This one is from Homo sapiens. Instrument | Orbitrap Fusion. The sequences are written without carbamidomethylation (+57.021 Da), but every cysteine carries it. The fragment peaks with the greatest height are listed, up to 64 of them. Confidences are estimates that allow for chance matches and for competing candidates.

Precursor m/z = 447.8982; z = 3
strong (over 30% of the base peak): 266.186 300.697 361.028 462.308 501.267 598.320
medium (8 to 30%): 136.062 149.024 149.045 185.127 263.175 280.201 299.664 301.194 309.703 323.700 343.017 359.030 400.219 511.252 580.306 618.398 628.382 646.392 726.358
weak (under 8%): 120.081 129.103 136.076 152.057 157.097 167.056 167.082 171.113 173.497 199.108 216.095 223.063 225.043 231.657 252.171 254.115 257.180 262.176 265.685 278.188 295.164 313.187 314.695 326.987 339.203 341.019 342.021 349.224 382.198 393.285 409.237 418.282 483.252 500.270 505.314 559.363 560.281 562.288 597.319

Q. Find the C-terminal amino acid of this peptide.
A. Arginine, i.e. R.

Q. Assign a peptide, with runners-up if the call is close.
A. LR(+10.01)LS(+79.97)PSPTSQR(+10.01)
Probability: 99%
Alternative assignments: -

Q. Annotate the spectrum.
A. y2++ = 157.097 | int. PT-CO = 171.113 | y1 = 185.127 | int. PT = 199.108 | int. SQ = 216.095 | b4-H3PO4++ = 231.657 | b2-NH3 = 263.175 | b2 = 280.201 | y5++ = 299.664 | y2 = 313.187 | b6-H3PO4++ = 323.700 | b3 = 393.285 | y3 = 400.219 | b4-H3PO4 = 462.308 | y4-H2O = 483.252 | y4 = 501.267 | b5-H3PO4 = 559.363 | b4 = 560.281 | y5-H2O = 580.306 | y5 = 598.320 | b6-H3PO4 = 646.392 | b6-H2O = 726.358

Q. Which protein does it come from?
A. Prelamin-A/C (LMNA, P02545), residues 387 to 397.

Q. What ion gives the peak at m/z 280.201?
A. m/z: 280.201 | Ion: b2 | Description: the first 2 residues (LR), charge 1+

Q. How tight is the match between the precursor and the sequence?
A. Referenced to the computed m/z of 447.8978, the error is +0.8 ppm.

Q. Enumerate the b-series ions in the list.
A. b2, b3 and b4.